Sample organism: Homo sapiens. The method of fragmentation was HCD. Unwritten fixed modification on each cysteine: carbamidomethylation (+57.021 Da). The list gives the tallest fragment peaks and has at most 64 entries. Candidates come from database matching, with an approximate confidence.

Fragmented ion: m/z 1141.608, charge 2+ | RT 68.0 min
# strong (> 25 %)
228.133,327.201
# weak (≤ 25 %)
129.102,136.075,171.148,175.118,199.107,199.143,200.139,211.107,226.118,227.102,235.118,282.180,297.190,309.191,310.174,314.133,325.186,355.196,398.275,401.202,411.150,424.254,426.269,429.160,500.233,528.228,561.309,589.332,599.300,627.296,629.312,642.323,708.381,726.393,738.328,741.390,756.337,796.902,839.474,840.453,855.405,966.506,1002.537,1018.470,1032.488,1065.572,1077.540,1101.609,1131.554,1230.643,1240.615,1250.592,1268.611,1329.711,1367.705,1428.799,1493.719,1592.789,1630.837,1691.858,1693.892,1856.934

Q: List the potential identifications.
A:
1) VQVVPESDVVEVYLHPGAVVF (prob. 99%)

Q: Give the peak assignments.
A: Imm-Y = 136.075, VV-CO internal = 171.148, PE-CO internal = 199.107, VV internal = 199.143, a2 = 200.139, b2-NH3 = 211.107, PGA internal = 226.118, PE internal = 227.102, b2 = 228.133, HP internal = 235.118, b3-H2O = 309.191, b3-NH3 = 310.174, PES internal = 314.133, PGAV internal = 325.186, b3 = 327.201, a4 = 398.275, SDVV internal = 401.202, QVVP internal = 424.254, b4 = 426.269, PESD internal = 429.160, PESDV internal = 528.228, y6 = 589.332, PESDVV internal = 627.296, y7 = 726.393, y8 = 839.474, y9 = 1002.537, y10 = 1101.609, y11 = 1230.643, y12 = 1329.711, y15 = 1630.837, y17 = 1856.934

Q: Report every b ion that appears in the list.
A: b2, b3 and b4.

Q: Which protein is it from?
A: Mitochondrial inner membrane m-AAA protease component paraplegin (SPG7, Q9UQ90), residues 183 to 203.

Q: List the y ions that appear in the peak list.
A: y6, y7, y8, y9, y10, y11, y12, y15 and y17.